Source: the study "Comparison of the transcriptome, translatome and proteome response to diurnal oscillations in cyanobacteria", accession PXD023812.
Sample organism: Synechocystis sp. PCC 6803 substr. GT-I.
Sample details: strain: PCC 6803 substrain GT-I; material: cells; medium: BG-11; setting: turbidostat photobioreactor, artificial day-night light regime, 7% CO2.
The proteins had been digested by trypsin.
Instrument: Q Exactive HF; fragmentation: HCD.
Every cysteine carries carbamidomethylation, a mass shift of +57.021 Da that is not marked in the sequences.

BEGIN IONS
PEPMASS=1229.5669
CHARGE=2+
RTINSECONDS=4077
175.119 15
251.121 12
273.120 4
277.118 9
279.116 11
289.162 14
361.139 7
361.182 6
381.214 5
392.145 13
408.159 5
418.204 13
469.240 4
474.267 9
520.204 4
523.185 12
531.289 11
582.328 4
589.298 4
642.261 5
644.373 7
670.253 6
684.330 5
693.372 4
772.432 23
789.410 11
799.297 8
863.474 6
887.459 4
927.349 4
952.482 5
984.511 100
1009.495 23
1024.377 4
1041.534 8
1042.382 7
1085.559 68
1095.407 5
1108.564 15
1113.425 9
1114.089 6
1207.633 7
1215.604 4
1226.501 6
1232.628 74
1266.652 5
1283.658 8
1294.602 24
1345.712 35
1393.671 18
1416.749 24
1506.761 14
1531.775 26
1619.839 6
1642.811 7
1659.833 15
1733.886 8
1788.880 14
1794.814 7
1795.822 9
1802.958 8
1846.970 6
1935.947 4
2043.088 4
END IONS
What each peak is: y1 (175.119); y2 (289.162); y3 (418.204); y4 (531.289); y5 (644.373); y6 (772.432); y7 (887.459); y8 (984.511); y9 (1085.559); y10 (1232.628); y11 (1345.712); y12 (1416.749); y13 (1531.775); y14 (1659.833); y15 (1788.880); y16 (1935.947); b2 (279.116); b3 (408.159); b4 (523.185); b5 (670.253); b6 (799.297); b7 (927.349); b8 (1042.382); b9 (1113.425); b10 (1226.501); y10-NH3 (1215.604); y14-NH3 (1642.811); b8-H2O (1024.377); b9-H2O (1095.407); a2 (251.121); a5 (642.261); int FE (277.118); int FED (392.145); int DFEQ (520.204)
Potential peptides: {"MFEDFEQDALFTPDQLLENR": 0.99}
Monoisotopic mass: 2457.1158 Da; Mass error: +1.4 ppm; Share of listed intensity explained: 70%; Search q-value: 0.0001; Source protein: Slr0650 protein (slr0650, Q55730); Position in protein: 1-20; Precursor neutral mass: 2457.119 Da